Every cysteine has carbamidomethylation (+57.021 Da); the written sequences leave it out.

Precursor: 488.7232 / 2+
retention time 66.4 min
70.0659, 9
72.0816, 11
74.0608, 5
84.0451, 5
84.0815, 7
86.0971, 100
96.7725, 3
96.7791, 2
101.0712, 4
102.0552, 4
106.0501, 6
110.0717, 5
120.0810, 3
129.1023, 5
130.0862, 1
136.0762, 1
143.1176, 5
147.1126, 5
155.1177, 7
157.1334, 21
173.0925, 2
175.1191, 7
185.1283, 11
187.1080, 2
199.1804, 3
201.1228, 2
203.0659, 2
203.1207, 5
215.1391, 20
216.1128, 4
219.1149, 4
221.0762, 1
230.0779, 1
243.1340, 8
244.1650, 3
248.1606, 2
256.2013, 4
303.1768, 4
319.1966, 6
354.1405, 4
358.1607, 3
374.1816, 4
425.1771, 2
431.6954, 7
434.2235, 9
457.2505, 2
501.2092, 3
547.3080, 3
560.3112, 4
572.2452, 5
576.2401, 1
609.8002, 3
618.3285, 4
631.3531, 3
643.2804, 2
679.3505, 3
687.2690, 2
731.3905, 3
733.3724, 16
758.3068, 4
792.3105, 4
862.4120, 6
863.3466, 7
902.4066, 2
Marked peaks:
106.0501,y1+ +S
221.0762,y2+ +D
576.2401,y5+ +HFA
792.3105,y7+ +ES
863.3466,y8+ +A
185.1283,b2+ +LA
203.0659,y2-H2O+
157.1334,a2+
354.1405,internal ESH
425.1771,internal AESH
501.2092,internal ESHF
84.0451,immonium E-H2O
86.0971,immonium L/I
102.0552,immonium E
110.0717,immonium H
120.0810,immonium F
Sequence: LAESHFADS
Match confidence: near certain, 98%
Formula: C42H61N11O16; Cleavages seen: 5 of 8; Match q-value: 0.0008; Measured neutral mass: 975.432 Da

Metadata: Sample conditions: organism: Synechococcus; treatment: cyanophage infection. Digestion: trypsin. The spectra come from Q Exactive, and fragmentation was by HCD.